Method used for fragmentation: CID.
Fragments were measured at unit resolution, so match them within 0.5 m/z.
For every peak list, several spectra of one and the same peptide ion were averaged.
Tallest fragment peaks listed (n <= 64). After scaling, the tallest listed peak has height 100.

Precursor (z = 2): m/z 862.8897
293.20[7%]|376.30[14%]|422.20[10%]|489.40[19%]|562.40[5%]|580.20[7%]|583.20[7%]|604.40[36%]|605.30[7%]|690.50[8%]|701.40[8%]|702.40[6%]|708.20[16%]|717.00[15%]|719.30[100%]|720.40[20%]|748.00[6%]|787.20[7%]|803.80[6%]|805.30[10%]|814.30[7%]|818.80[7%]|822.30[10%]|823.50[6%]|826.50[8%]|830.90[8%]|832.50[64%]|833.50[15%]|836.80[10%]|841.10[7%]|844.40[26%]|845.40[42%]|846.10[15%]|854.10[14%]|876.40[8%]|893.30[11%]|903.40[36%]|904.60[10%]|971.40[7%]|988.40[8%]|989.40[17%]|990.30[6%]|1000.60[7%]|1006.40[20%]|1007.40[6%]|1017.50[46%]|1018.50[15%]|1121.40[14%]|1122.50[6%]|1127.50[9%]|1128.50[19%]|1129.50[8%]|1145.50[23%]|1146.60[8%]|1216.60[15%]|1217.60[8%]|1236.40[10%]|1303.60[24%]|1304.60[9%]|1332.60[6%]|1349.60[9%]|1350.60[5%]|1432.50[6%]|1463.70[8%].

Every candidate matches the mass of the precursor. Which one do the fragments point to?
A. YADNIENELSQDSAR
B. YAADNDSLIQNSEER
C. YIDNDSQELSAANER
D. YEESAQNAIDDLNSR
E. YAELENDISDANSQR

D, i.e. YEESAQNAIDDLNSR. Matched b and y fragment ions: 0 for A, 2 for B, 5 for C, 23 for D and 2 for E.

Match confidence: 0.99
Ions assigned:
ion	m/z
b2	293.20
y3	376.30
b3	422.20
y4	489.40
b5	580.20
y5	604.40
y5 iso1	605.30
y6-H2O	701.40
b6	708.20
y13^2	717.00
y6	719.30
y6 iso1	720.40
b7-NH3	805.30
y7-H2O	814.30
b7	822.30
y7	832.50
y7 iso1	833.50
precursor-H2O^2	854.10
b8-NH3	876.40
b8	893.30
y8	903.40
y8 iso1	904.60
b9-H2O	988.40
b9-NH3	989.40
b9-NH3 iso1	990.30
b9	1006.40
b9 iso1	1007.40
y9	1017.50
y9 iso1	1018.50
b10	1121.40
b10 iso1	1122.50
y10-H2O	1127.50
y10-NH3	1128.50
y10-NH3 iso1	1129.50
y10	1145.50
y10 iso1	1146.60
y11	1216.60
y11 iso1	1217.60
b11	1236.40
y12	1303.60
y12 iso1	1304.60
b12-NH3	1332.60
b12	1349.60
b12 iso1	1350.60
y13	1432.50
b13	1463.70